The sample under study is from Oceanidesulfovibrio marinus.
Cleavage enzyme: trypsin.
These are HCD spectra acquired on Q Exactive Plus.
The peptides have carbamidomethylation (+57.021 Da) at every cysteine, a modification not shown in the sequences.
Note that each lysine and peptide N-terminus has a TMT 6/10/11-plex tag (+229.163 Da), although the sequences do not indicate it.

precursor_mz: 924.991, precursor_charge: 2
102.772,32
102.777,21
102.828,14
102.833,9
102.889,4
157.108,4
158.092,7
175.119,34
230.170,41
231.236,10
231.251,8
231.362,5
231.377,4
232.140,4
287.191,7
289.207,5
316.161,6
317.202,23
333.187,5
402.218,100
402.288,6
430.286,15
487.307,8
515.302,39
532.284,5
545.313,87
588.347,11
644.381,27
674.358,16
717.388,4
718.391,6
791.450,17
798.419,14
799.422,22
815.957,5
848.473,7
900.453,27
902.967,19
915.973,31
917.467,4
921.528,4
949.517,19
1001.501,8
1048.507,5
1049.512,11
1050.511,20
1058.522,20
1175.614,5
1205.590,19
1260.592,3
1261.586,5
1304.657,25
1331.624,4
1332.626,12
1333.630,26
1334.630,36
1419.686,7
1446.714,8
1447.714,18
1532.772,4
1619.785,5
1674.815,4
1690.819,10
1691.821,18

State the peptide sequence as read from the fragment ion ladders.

A precursor at m/z 924.991 with charge 2+ means a neutral mass of 1847.967 Da.

y-ion series, C-terminus onward, starting at 19.018 (water plus a proton):
y1 175.119: +156.101 = R
y2 232.140: +57.021 = G
y3 333.187: +101.047 = T
y5 532.284: +199.097 = possibly A + Q
y7 674.358: +142.074 = a gap consistent with A + A
y9 900.453: +226.095 = possibly E + P
y10 1001.501: +101.048 = T
y11 1058.522: +57.021 = G
y12 1205.590: +147.068 = F
y13 1304.657: +99.067 = V
y14 1419.686: +115.029 = D
y15 1532.772: +113.086 = L/I
Step from the final y ion to the whole peptide (MH+): 316.20 = S with the terminal +229.16

b ladder, starting at 1.007 for a proton, read from the N-terminus:
b1 317.202: +316.195 = S with the terminal +229.16
b2 430.286: +113.084 = L/I
b3 545.313: +115.027 = D
b4 644.381: +99.068 = V
b5 791.450: +147.069 = F
b6 848.473: +57.023 = G
b7 949.517: +101.044 = T
b9 1175.614: +226.097 = possibly E + P

That gives SLDVFGT<226.097><142.074><199.097>TGR; these steps do not settle the rest. L = Leu or Ile.

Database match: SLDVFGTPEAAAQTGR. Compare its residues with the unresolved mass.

- PE: calculated 226.095, observed 226.097
- AA: calculated 142.074, observed 142.074
- AQ: calculated 199.096, observed 199.097
The peptide's calculated mass is 1847.958 Da.

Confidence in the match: near certain, 99%
Identified fragments: y1-18 at 157.108; y1-17 at 158.092; y1 at 175.119; whole tag at 230.170; y2 at 232.140; a1 at 289.207; y3-17 at 316.161; b1 at 317.202; y3 at 333.187; a2 at 402.288; b2 at 430.286; y5 at 532.284; b3 at 545.313; b4 at 644.381; y7 at 674.358; b5 at 791.450; b6 at 848.473; y9 at 900.453; p-18(2+) at 915.973; a7 at 921.528; b7 at 949.517; y10 at 1001.501; y11 at 1058.522; b9 at 1175.614; y12 at 1205.590; y13 at 1304.657; y14 at 1419.686; y15 at 1532.772
Probable second peptide in the scan: GDIPADMAEEAQTLR/2 at m/z 923.47, with b2 at 402.218; b3 at 515.302; y5 at 588.347; y6 at 717.388; b6 at 798.419; y8 at 917.467; y9 at 1048.507; y12 at 1331.624